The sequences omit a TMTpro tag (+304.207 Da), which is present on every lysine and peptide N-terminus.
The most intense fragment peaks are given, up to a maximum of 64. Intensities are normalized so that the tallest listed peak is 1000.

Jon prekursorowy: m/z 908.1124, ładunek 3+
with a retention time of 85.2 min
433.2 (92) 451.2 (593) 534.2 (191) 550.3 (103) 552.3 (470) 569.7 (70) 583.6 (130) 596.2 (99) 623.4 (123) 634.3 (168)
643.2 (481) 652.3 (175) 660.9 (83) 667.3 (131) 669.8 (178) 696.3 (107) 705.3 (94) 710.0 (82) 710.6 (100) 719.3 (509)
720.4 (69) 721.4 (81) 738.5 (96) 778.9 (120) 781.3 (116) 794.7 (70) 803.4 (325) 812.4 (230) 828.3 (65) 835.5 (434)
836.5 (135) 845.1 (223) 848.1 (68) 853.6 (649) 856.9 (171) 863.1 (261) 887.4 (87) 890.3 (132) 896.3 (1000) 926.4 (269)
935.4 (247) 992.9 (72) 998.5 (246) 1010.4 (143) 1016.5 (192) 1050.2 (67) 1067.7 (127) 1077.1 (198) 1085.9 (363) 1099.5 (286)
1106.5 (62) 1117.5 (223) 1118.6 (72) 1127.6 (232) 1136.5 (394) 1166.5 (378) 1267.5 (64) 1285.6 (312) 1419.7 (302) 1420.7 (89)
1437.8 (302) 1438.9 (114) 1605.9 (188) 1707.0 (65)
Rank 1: QYANDNGVDGVWT(-h2o)YDDATK
Certainty: 65%
Next best: QYANDNGVDGVWTYD(-h2o)DATK 15%; QYANDNGVD(-h2o)GVWTYDDATK 5%
Explained peaks for the first candidate:
m/z 433.2: b1
m/z 451.2: y1
m/z 534.2: y2-18 or b7^2+
m/z 550.3: y7^2+
m/z 552.3: y2
m/z 596.2: b2
m/z 623.4: y3
m/z 643.2: y8^2+
m/z 660.9: b10-18^2+
m/z 667.3: b3
m/z 669.8: b10^2+
m/z 719.3: b11^2+
m/z 721.4: y10^2+ or y4-17
m/z 738.5: y4
m/z 778.9: y11^2+
m/z 781.3: b4
m/z 803.4: b12-18^2+
m/z 812.4: b12^2+
m/z 828.3: y12^2+
m/z 845.1: b13-18^2+
m/z 848.1: y13-18^2+
m/z 853.6: y5 or b13^2+
m/z 856.9: y13^2+
m/z 896.3: b5
m/z 926.4: b14-18^2+
m/z 935.4: b14^2+
m/z 992.9: b15^2+
m/z 998.5: y6-18
m/z 1010.4: b6
m/z 1016.5: y6
m/z 1067.7: b7
m/z 1077.1: b17-18^2+
m/z 1085.9: b17^2+
m/z 1099.5: y7
m/z 1127.6: b18-18^2+
m/z 1136.5: b18^2+
m/z 1166.5: b8
m/z 1267.5: y8-18
m/z 1285.6: y8
m/z 1437.8: b11
m/z 1438.9: b11 M+1
m/z 1707.0: b13

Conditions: The biological material was derived from Mus musculus. Recorded for this sample: strain: E14 embryonic stem cells, DPY30-mAID; material: cells; extract: immunoprecipitate; mixed conditions: vehicle (DMSO) 0 h and auxin 8 h; anti-RNA polymerase II and IgG control pull-downs. Proteolytic enzyme: trypsin. How were the spectra acquired? On Orbitrap Fusion Lumos, using CID. MS2 resolution: low (0.5 m/z tolerance).